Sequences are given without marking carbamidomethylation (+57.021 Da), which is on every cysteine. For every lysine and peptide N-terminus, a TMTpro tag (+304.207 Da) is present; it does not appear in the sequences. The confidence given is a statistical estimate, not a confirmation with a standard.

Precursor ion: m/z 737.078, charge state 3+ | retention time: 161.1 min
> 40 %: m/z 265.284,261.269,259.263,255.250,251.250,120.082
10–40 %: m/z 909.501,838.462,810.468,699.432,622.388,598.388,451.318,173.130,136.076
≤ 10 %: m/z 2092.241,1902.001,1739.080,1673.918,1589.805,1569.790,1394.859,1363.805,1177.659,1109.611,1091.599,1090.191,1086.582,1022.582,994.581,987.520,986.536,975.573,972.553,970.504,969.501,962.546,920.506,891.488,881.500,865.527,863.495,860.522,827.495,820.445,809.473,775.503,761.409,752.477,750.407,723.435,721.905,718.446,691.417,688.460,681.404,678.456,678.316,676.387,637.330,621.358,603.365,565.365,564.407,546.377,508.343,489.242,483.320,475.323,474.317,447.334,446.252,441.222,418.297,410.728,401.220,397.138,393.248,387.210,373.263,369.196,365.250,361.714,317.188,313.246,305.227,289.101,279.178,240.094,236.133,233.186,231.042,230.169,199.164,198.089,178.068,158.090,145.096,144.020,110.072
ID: GLFDTAISLCQTFK
Est. probability: 0.98
Modified residues: only the fixed ones | Elemental formula: C88[13C]14H163N19[15N]4O28S | Matched intensity: 27% | Cleavage: one end was not made by the enzyme | Order taken from the database: G1-L2, D4-T5
Peak assignments: 451.318 -> y1 | 598.388 -> y2 | 699.432 -> y3 | 827.495 -> y4 | 987.520 -> y5 | 475.323 -> b2 | 622.388 -> b3 | 838.462 -> b5 | 909.501 -> b6 | 1022.582 -> b7 | 1109.611 -> b8 | 809.473 -> y4-H2O | 810.468 -> y4-NH3 | 969.501 -> y5-H2O | 970.504 -> y5-NH3 | 820.445 -> b5-H2O | 891.488 -> b6-H2O | 1091.599 -> b8-H2O | 881.500 -> a6 | 120.082 -> immonium F

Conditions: Organism of origin: Cricetulus griseus. Protein cleavage by trypsin. Instrument = timsTOF Pro.